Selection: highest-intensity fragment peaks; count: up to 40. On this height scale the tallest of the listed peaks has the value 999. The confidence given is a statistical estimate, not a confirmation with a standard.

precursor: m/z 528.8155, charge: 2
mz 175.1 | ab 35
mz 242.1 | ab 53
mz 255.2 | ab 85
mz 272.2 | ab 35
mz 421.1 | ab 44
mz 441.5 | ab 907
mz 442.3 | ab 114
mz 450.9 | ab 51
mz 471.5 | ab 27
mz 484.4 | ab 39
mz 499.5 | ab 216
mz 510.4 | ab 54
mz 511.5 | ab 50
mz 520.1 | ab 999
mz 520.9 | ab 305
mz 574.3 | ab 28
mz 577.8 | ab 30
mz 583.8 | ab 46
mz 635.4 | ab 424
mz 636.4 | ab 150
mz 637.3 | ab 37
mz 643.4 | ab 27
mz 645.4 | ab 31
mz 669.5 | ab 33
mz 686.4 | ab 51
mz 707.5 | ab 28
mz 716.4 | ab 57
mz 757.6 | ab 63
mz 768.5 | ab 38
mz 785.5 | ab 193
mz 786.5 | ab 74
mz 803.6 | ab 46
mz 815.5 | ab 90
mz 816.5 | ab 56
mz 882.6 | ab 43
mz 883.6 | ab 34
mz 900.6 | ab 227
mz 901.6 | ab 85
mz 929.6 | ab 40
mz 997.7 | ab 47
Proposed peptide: RPGYVIVPR
Certainty: almost certain
Lower-ranked matches: nothing close
Modified residues: none
Theoretical neutral mass: 1055.6240 Da
Precursor mass error: -7.1 ppm
Bond coverage: 6 of 8
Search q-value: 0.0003
From protein: EGF-like domain-containing protein (CHLRE_05g233450v5, A0A2K3DRS9)
Protein positions: 270-278
Taxon: Chlamydomonas reinhardtii
Precursor neutral mass: 1055.616 Da
Order not fixed by the main ion series: G3-V5
Fragment assignments: 175.1 y1; 255.2 y2-NH3; 272.2 y2; 450.9 y8^2+; 484.4 y4; 520.1 prec-H2O^2+; 669.5 b6-NH3; 686.4 b6; 757.6 a7; 768.5 b7-NH3; 785.5 b7; 803.6 y7; 882.6 b8; 900.6 y8; 901.6 y8 isotope

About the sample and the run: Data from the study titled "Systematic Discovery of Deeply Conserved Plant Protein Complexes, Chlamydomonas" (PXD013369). Organism(s): Chlamydomonas reinhardtii. Recorded for this sample: run type: fraction series; strain: UTEX 2337 (cell wall-less); material: whole cells; extract: nuclear extract (CelLytic PN kit); method: size exclusion fractionation (BioSep-SEC-s4000), Orbitrap Fusion; fraction: 34. The sample was digested using trypsin. Fragments were measured at unit resolution, so match them within 0.5 m/z.